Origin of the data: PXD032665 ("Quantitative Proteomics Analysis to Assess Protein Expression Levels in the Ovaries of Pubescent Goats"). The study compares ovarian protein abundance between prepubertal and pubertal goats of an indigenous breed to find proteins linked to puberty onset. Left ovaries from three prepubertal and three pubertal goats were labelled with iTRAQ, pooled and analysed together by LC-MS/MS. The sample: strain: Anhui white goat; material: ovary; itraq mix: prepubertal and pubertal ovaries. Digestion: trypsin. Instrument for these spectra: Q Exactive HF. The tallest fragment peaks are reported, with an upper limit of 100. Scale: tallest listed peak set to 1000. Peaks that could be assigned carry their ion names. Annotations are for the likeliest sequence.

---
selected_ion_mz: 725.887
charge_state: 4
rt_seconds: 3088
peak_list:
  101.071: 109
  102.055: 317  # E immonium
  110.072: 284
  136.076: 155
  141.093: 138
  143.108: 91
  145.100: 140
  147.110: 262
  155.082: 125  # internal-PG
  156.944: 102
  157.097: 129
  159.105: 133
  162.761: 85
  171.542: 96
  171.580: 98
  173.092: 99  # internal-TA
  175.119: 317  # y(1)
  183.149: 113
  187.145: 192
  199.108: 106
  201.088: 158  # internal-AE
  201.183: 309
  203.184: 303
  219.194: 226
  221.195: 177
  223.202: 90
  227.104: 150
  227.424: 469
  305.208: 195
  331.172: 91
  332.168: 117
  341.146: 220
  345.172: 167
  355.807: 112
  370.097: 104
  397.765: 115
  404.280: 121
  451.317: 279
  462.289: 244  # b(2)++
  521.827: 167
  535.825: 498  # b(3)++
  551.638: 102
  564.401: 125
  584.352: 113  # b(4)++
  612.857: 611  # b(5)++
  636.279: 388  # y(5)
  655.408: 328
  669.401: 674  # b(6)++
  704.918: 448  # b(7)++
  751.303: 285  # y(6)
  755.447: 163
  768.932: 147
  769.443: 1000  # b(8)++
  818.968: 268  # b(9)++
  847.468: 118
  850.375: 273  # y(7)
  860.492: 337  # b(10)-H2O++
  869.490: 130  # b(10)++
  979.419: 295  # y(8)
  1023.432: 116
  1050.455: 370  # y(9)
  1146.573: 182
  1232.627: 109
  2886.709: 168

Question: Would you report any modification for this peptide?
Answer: Yes. To report: an iTRAQ 8-plex tag on the N-terminus, an iTRAQ 8-plex tag on K1, carbamidomethylation on E2 and carbamidomethylation on C16.

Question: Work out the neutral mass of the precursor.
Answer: Computed: 2899.519 Da. Method: (m/z − 1.00728) × 4.

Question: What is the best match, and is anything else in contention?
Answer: [iTRAQ8plex]-K[iTRAQ8plex]E[Carbamidomethyl]FPGLAEVTIAEVDC[Carbamidomethyl]TAER 90%